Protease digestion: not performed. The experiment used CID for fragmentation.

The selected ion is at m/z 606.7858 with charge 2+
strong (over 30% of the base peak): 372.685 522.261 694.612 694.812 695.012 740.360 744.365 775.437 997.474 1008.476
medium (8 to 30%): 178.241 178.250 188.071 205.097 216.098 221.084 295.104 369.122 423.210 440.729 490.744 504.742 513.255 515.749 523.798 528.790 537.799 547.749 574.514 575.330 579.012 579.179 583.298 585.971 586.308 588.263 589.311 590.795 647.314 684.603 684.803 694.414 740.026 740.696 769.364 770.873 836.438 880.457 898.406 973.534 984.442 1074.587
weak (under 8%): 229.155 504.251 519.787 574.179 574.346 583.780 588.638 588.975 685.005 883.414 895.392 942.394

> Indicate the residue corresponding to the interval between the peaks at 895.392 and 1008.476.
A gap of 113.084 fits leucine or isoleucine (L/I), residue mass 113.084.

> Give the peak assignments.
205.097 -> y1+ +W, 583.298 -> y4+ +HQL, 769.364 -> y6+ +GE, 898.406 -> y7+ +E, 997.474 -> y8+ +V, 216.098 -> b2+ +SQ, 895.392 -> b8+, 1008.476 -> b9+ +L, 504.742 -> b9++

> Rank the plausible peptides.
{"SQVEGEHQLW": 0.99}

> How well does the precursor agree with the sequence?
The error is 0.0 ppm, given a calculated m/z of 606.7858.

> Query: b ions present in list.
b2, b8 and b9.